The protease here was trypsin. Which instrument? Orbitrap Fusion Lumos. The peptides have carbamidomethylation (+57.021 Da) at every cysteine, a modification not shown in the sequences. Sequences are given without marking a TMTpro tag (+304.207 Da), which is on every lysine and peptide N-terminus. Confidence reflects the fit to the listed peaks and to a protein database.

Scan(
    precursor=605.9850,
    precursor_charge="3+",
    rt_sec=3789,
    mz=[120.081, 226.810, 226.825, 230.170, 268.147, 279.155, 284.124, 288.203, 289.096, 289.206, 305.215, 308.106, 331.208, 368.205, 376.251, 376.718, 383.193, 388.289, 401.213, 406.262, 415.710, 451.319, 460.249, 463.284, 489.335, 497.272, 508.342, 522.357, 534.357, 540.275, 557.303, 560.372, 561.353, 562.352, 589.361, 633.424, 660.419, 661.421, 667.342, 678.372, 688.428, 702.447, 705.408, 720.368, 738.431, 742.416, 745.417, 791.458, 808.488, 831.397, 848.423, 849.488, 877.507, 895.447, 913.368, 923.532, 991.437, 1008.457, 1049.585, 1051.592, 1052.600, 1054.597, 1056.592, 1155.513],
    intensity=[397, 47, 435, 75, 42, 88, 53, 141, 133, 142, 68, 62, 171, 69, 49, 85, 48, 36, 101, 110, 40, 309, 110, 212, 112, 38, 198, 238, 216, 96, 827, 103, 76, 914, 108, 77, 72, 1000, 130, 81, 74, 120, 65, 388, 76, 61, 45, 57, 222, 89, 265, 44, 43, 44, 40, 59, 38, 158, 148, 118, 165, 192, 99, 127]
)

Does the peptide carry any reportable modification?
No.

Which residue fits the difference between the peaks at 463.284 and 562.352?
Observed 99.068, residue mass 99.068, matched to valine (V).

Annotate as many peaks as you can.
331.208 [y(3)+], 460.249 [y(4)+], 557.303 [y(5)+], 279.155 [y(5)++], 720.368 [y(6)+], 848.423 [y(7)+], 1008.457 [y(8)+], 406.262 [b(1)+], 463.284 [b(2)+], 562.352 [b(3)+], 661.421 [b(4)+], 808.488 [b(5)+], 540.275 [y(5)-NH3+], 831.397 [y(7)-NH3+], 415.710 [y(7)-H2O++], 991.437 [y(8)-NH3+], 534.357 [a(3)+], 633.424 [a(4)+], 284.124 [internal PEG], 289.096 [internal CQ], 308.106 [internal FC], 383.193 [internal PEGV], 120.081 [immonium F], 305.215 [intact tag]

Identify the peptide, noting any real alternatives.
TGVVFCQYPEGVR
Chance of being right: 0.99
Apparently also in the isolation window: SQASLLSM(+15.99)YDPER (3+), giving 401.213 [y(3)+], 678.372 [b(4)+], 791.458 [b(5)+], 913.368 [y(7)+]